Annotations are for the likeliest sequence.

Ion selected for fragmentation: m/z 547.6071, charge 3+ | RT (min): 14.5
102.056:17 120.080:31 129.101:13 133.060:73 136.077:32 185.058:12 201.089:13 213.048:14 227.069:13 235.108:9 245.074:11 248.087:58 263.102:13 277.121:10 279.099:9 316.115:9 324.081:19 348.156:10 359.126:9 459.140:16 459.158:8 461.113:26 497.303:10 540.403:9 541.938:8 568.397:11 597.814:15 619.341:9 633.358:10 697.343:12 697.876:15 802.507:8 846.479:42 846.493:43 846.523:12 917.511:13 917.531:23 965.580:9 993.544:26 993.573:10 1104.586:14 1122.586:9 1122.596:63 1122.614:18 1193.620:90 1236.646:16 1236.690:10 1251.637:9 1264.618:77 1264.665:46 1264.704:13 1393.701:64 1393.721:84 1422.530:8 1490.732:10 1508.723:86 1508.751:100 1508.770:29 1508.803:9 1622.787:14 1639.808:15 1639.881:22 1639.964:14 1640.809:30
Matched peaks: 133.060 = y1 +N, 248.087 = y2 +D, 568.397 = b5, 846.479 = b7 +YD, 993.544 = b8 +F, 1122.596 = b9 +E, 1193.620 = b10 +A, 1264.665 = b11 +A, 1393.721 = b12 +E, 697.343 = b12 2+, 1508.751 = b13 +D, 359.126 = y3-H2O, 1104.586 = b9-H2O, 1490.732 = b13-H2O, 540.403 = a5, 541.938 = prec-NH3 3+, 201.089 = int(EA), 227.069 = int(ED-H2O), 235.108 = int(DF-CO), 245.074 = int(ED), 263.102 = int(DF), 277.121 = int(FE), 279.099 = int(YD), 316.115 = int(AED), 348.156 = int(FEA), 102.056 = Imm-E, 120.080 = Imm-F, 136.077 = Imm-Y
Peptide: KVRAIYDFEAAEDN, probability 0.99
Theoretical neutral mass: 1639.7842 Da
Precursor error: +9.3 ppm
Bond coverage: 8 of 13
Protein's organism: Homo sapiens
Residues the ladder does not order: K1-I5, Y6-D7

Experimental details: Sampled organism(s): Homo sapiens. Sample conditions: run type: fraction series; strain: IHW09061; material: HLA-homozygous B lymphoblastoid cells; medium: RPMI with 15% fetal bovine serum and sodium pyruvate; extract: HLA-DQ-bound peptides (SPVL3 antibody affinity eluate); fraction: RP-HPLC fraction 20. Enzyme field: none; sample not digested. Instrument of acquisition: TripleTOF 5600.